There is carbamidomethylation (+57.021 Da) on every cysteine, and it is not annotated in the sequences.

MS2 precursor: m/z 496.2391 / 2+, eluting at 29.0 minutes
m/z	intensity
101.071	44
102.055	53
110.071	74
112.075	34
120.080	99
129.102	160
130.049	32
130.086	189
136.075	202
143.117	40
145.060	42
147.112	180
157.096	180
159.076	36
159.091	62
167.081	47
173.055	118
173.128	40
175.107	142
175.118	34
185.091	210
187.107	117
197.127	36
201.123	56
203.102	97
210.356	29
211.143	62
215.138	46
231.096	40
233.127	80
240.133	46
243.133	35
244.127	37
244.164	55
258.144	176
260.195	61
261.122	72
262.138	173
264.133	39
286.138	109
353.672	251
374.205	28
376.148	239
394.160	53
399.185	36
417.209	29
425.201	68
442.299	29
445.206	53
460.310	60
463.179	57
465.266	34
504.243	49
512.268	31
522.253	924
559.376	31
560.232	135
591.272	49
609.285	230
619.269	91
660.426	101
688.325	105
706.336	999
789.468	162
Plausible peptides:
1. DGIPSPYDK, firm, 99%
Mods: none
Error: -2.2 ppm
Bonds covered: 7 of 8
Source protein: Large ribosomal subunit protein uL13 (LOC116306645, A0A6P8IZI8)
Precursor neutral mass: 990.464 Da
Order not shown by the fragments: D1-G2
Fragment assignments:
mz,ion
706.34,y6
522.25,y4
353.67,y6(2+)
376.15,int. PYD
609.29,y5
185.09,int. PS
136.08,imm Y
130.09,y1-NH3
157.10,int. PS-CO
147.11,y1
258.14,a3
262.14,y2
129.10,y1-H2O
560.23,int. PSPYD
173.06,b2
286.14,b3
688.33,y6-H2O
233.13,int. PY-CO
261.12,int. PY
425.20,y3
211.14,int. IP
463.18,int. SPYD
445.21,int. PSPY
591.27,y5-H2O
504.24,y4-H2O
167.08,int. PS-H2O
145.06,a2
244.13,y2-H2O

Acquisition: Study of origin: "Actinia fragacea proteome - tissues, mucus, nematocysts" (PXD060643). In terms of species, the sample is from Actinia fragacea. Digest: trypsin. Fragmentation: HCD; instrument: Q Exactive HF.